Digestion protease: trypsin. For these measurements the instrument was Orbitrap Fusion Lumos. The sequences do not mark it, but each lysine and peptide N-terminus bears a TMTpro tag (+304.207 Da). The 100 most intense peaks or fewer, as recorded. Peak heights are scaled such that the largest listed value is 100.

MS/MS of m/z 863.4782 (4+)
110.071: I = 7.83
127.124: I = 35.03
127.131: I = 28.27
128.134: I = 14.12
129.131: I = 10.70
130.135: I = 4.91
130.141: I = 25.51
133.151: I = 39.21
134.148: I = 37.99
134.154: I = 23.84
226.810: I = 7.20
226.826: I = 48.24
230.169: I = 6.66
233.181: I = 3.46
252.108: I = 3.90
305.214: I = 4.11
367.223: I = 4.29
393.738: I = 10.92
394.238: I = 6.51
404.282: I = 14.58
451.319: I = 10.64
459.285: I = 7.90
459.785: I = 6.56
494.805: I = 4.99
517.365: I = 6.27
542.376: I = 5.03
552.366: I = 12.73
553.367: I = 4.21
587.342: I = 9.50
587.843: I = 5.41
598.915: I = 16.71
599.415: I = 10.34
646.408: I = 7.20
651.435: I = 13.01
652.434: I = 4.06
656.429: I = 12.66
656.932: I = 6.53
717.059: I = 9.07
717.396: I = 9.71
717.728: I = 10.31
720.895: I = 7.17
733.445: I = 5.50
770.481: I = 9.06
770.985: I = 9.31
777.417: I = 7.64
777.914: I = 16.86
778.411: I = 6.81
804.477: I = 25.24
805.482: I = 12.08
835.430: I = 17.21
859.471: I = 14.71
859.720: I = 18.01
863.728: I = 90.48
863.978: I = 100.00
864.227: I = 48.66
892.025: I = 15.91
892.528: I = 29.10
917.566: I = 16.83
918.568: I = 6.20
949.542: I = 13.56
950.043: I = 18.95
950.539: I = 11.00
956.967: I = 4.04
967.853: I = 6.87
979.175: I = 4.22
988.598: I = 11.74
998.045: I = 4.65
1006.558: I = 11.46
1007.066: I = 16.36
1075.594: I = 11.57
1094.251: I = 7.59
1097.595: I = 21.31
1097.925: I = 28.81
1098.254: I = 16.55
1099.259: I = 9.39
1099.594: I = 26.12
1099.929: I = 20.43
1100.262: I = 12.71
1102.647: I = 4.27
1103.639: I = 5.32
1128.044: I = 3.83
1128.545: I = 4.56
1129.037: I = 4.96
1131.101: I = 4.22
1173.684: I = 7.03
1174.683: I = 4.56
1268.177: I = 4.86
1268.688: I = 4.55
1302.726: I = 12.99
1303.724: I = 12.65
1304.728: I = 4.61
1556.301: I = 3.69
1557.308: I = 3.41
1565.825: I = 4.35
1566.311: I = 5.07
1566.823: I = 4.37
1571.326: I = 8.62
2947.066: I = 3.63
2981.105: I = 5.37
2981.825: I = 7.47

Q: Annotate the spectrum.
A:
mz,ion
451.32,y1 +K
552.37,y2 +T
651.44,y3 +V
542.38,y4²⁺ +K
598.92,y5²⁺ +L
656.43,y6²⁺ +D
770.48,y8²⁺ +ID
892.03,y11²⁺ +GAD
949.54,y12²⁺ +D
1006.56,y13²⁺ +N
717.06,y14³⁺ +H
404.28,b1 +V
517.37,b2 +L
646.41,b3 +E
733.45,b4 +S
804.48,b5 +A
917.57,b6 +I
988.60,b7 +A
1102.65,b8 +N
1173.68,b9 +A
1302.73,b10 +E
777.42,b12²⁺ +HN
1128.04,b19²⁺
998.05,y13-NH3²⁺
1131.10,y15-NH3²⁺
252.11,internal HN
110.07,imm(H)
305.21,tag ion
127.12,reporter
127.13,reporter
128.13,reporter
129.13,reporter
130.14,reporter
130.14,reporter
133.15,reporter
134.15,reporter
134.15,reporter
553.37,y2 13C
599.42,y5²⁺ 13C
652.43,y3 13C
656.93,y6²⁺ 13C
717.40,y14³⁺ 13C
717.73,y14³⁺ 13C2
770.99,y8²⁺ 13C
805.48,b5 13C
892.53,y11²⁺ 13C
918.57,b6 13C
950.04,y12²⁺ 13C
950.54,y12²⁺ 13C2
1007.07,y13²⁺ 13C
1128.55,b19²⁺ 13C
1129.04,b19²⁺ 13C2
1174.68,b9 13C
1303.72,b10 13C
1304.73,b10 13C2

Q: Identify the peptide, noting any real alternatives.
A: {"VLESAIANAEHNDGADIDDLKVTK": "99%"}

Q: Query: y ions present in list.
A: y1, y2, y3, y4, y5, y6, y8, y11, y12, y13 and y14.

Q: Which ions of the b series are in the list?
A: b1, b2, b3, b4, b5, b6, b7, b8, b9, b10, b12 and b19.

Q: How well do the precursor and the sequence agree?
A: A theoretical m/z of 863.4779 puts the error at +0.4 ppm.

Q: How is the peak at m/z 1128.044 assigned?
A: m/z 1128.044 is due to b19²⁺, that is, the first 19 residues (VLESAIANAEHNDGADIDD), charge 2+.